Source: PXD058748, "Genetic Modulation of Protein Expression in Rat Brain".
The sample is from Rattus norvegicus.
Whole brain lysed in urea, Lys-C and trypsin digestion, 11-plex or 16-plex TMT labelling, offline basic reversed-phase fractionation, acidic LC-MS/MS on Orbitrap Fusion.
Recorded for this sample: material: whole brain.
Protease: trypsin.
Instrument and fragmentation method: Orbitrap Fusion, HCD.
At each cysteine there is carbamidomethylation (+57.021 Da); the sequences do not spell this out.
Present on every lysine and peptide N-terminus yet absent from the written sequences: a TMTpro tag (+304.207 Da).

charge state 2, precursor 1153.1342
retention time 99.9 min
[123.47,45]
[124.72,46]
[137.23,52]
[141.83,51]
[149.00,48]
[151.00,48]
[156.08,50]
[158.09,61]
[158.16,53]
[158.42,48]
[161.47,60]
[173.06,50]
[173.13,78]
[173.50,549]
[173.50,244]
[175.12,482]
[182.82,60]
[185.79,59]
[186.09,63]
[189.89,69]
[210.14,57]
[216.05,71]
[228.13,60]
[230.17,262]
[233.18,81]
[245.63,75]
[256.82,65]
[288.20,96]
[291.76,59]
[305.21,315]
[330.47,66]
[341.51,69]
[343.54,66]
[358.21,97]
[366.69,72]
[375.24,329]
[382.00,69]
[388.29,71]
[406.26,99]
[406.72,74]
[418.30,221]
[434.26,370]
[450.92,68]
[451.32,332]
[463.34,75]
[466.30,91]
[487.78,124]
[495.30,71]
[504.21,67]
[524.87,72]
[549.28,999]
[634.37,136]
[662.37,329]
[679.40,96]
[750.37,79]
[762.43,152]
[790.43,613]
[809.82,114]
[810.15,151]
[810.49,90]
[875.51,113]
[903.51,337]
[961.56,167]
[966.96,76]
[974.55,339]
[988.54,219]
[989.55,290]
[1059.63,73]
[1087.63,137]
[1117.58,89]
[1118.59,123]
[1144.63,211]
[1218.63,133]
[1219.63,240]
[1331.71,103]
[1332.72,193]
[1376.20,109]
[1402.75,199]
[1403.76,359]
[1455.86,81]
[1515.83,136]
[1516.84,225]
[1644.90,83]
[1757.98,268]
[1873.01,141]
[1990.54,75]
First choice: EDLQLALTEGNSILESLR (confidence 99%)
Mods: only the fixed ones; Error: +1.8 ppm; Bond coverage: 12 of 17; Neutral mass: 2304.254 Da; Residues the ladder does not order: G10-E15
Ion assignments:
- 158.09: y(1)-NH3+
- 175.12: y(1)+
- 288.20: y(2)+
- 305.21: tag ion
- 358.21: y(3)-NH3+
- 375.24: y(3)+
- 406.26: a(1)+
- 434.26: b(1)+
- 549.28: b(2)+
- 634.37: a(3)+
- 662.37: b(3)+
- 762.43: a(4)+
- 790.43: b(4)+
- 875.51: a(5)+
- 903.51: b(5)+
- 974.55: b(6)+
- 988.54: y(9)+
- 1059.63: a(7)+
- 1087.63: b(7)+
- 1117.58: y(10)+
- 1118.59: y(10)+ isotope
- 1144.63: p-NH3++
- 1218.63: y(11)+
- 1331.71: y(12)+
- 1402.75: y(13)+
- 1515.83: y(14)+
- 1516.84: y(14)+ isotope